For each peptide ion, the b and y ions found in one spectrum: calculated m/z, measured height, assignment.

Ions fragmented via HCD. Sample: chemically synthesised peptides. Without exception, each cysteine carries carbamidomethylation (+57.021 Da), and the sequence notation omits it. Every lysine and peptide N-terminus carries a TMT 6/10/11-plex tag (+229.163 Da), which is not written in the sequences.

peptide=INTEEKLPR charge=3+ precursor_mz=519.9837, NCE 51
[175.119,100] (y(1)+)
[272.172,57] (y(2)+)
[343.254,64] (b(1)+)
[371.760,8] (y(4)++)
[385.256,16] (y(3)+)
[436.282,3] (y(5)++)
[457.297,59] (b(2)+)
[551.327,5] (y(7)++)
[558.345,32] (b(3)+)
[587.348,9] (b(6)++)
[687.387,39] (b(4)+)
[742.514,5] (y(4)+)
[816.430,32] (b(5)+)
[1215.689,6] (y(8)+)

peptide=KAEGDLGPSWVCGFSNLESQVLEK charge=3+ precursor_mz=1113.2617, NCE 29
[376.276,58] (y(1)+)
[394.258,8] (b(3)++)
[480.282,75] (b(5)++)
[505.318,49] (y(2)+)
[536.824,11] (b(6)++)
[565.335,29] (b(7)++)
[587.428,11] (b(1)+)
[613.861,7] (b(8)++)
[618.402,90] (y(3)+)
[657.377,68] (b(9)++)
[717.471,52] (y(4)+)
[750.417,76] (b(10)++)
[787.508,12] (b(3)+)
[799.951,98] (b(11)++)
[845.529,30] (y(5)+)
[870.445,11] (y(13)++)
[879.966,48] (b(12)++)
[908.477,53] (b(13)++)
[932.561,98] (y(6)+)
[959.556,59] (b(5)+)
[982.011,62] (b(14)++)
[1025.527,37] (b(15)++)
[1061.604,100] (y(7)+)
[1072.640,35] (b(6)+)
[1082.548,59] (b(16)++)
[1105.062,13] (y(17)++)
[1129.662,45] (b(7)+)
[1133.572,7] (y(18)++)
[1139.091,44] (b(17)++)
[1174.688,41] (y(8)+)
[1203.612,44] (b(18)++)
[1247.128,14] (b(19)++)
[1247.628,15] (y(20)++)
[1288.731,36] (y(9)+)
[1311.157,25] (b(20)++)
[1313.747,21] (b(9)+)
[1360.691,17] (b(21)++)
[1375.763,72] (y(10)+)
[1417.233,6] (b(22)++)
[1481.755,15] (b(23)++)
[1499.826,22] (b(10)+)
[1522.831,15] (y(11)+)
[1579.853,39] (y(12)+)
[1598.894,38] (b(11)+)
[1739.884,54] (y(13)+)
[1758.925,9] (b(12)+)
[1838.952,16] (y(14)+)

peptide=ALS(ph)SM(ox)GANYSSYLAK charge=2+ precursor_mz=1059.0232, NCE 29
[301.207,56] (b(1)+)
[376.276,100] (y(1)+)
[414.291,58] (b(2)+)
[447.313,74] (y(2)+)
[560.397,33] (y(3)+)
[668.322,4] (b(4)+)
[723.460,17] (y(4)+)
[810.492,21] (y(5)+)
[815.357,4] (b(5)+)
[872.379,3] (b(6)+)
[897.524,24] (y(6)+)
[1057.459,4] (b(8)+)
[1174.631,16] (y(8)+)
[1245.668,6] (y(9)+)
[1302.689,15] (y(10)+)
[1536.757,5] (y(12)+)

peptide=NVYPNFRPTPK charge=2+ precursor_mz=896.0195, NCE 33
[344.213,70] (b(1)+)
[376.276,19] (y(1)+)
[443.282,87] (b(2)+)
[473.328,50] (y(2)+)
[560.809,8] (b(7)++)
[593.351,24] (y(8)++)
[606.345,100] (b(3)+)
[659.859,8] (b(9)++)
[671.429,35] (y(4)+)
[674.882,13] (y(9)++)
[817.441,23] (b(5)+)
[827.530,6] (y(5)+)
[1120.610,12] (b(7)+)
[1185.694,68] (y(8)+)
[1348.757,30] (y(9)+)
[1447.826,11] (y(10)+)

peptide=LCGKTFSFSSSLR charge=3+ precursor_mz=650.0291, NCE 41
[175.119,100] (y(1)+)
[288.203,10] (y(2)+)
[343.254,37] (b(1)+)
[375.235,8] (y(3)+)
[459.286,20] (b(4)++)
[462.267,10] (y(4)+)
[503.285,15] (b(2)+)
[509.810,25] (b(5)++)
[549.299,13] (y(5)+)
[560.306,9] (b(3)+)
[583.344,26] (b(6)++)
[626.860,44] (b(7)++)
[694.890,4] (y(10)++)
[696.367,14] (y(6)+)
[700.394,26] (b(8)++)
[723.401,12] (y(11)++)
[743.910,27] (b(9)++)
[783.400,24] (y(7)+)
[787.426,16] (b(10)++)
[803.416,33] (y(12)++)
[830.942,11] (b(11)++)
[887.484,16] (b(12)++)
[930.468,18] (y(8)+)
[1031.516,18] (y(9)+)
[1445.795,3] (y(11)+)
[1605.826,3] (y(12)+)